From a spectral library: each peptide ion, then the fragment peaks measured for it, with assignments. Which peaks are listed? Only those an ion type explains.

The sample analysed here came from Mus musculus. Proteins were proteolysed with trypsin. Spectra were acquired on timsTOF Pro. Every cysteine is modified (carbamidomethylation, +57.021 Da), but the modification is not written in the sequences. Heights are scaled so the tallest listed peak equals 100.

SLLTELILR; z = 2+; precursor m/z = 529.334
288.1984; 5 [y2]
401.2892; 6 [y3]
514.3710; 15 [y4]
643.4078; 25 [y5]
726.4461; 4 [y6-H2O]
744.4594; 100 [y6]
857.5449; 71 [y7]
How sure: almost certain, 99%

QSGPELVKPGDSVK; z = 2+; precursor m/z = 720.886
448.2404; 3 [y4]
482.1843; 4 [b5-NH3]
584.3015; 5 [y6-H2O]
589.7974; 3 [b12-NH3^2]
602.3118; 33 [y6]
613.3378; 9 [y12^2]
648.3389; 6 [y13-NH3^2]
694.3460; 7 [b7-NH3]
711.3689; 3 [b7]
711.8818; 31 [parent-H2O^2]
712.3778; 54 [parent-NH3^2]
730.4068; 16 [y7]
811.4670; 3 [y8-H2O]
821.4413; 4 [b8-H2O]
829.4847; 17 [y8]
942.5643; 13 [y9]
1071.6151; 3 [y10]
1090.5538; 8 [b11-H2O]
1091.5240; 3 [b11-NH3]
1225.6672; 5 [y12]
1440.7665; 100 [parent]
How sure: almost certain, 99%

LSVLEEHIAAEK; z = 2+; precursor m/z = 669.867
300.1862; 10 [b3]
347.1917; 10 [y3]
418.2251; 9 [y4]
496.7766; 7 [b9^2]
509.2333; 14 [internal-LEEH]
520.2811; 18 [y9^2]
531.3060; 31 [y5]
569.8027; 14 [y10^2]
613.3273; 12 [y11^2]
779.4059; 8 [y7-H2O]
797.4084; 28 [y7]
808.4074; 17 [b7]
921.4995; 7 [b8]
926.4567; 100 [y8]
992.5343; 10 [b9]
1039.5477; 74 [y9]
1192.6249; 6 [b11]
How sure: almost certain, 99%